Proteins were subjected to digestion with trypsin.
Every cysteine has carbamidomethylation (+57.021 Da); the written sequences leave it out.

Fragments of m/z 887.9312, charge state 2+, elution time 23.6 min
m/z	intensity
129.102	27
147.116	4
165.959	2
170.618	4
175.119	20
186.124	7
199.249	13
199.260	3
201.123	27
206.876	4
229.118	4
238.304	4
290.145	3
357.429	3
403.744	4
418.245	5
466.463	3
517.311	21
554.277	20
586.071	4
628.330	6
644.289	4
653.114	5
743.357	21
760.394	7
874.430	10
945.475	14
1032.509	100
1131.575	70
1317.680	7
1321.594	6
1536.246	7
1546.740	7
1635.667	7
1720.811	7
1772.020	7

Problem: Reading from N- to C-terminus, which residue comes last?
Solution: R (arginine).

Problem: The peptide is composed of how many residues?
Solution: A total of 16 residues.

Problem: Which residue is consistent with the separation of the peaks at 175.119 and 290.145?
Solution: Gap 115.026: aspartate (D), residue mass 115.027.

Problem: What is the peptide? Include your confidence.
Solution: DIDDGKVSANQDVKDR
Conf.: high
Close rivals: none

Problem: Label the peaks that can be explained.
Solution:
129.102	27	none
147.116	4	none
165.959	2	none
170.618	4	none
175.119	20	y1
186.124	7	int GK
199.249	13	none
199.260	3	none
201.123	27	a2
206.876	4	none
229.118	4	b2
238.304	4	none
290.145	3	y2
357.429	3	none
403.744	4	none
418.245	5	y3
466.463	3	none
517.311	21	y4
554.277	20	none
586.071	4	none
628.330	6	none
644.289	4	b6
653.114	5	none
743.357	21	b7
760.394	7	y6
874.430	10	y7
945.475	14	y8
1032.509	100	y9
1131.575	70	y10
1317.680	7	none
1321.594	6	none
1536.246	7	none
1546.740	7	y14
1635.667	7	none
1720.811	7	none
1772.020	7	none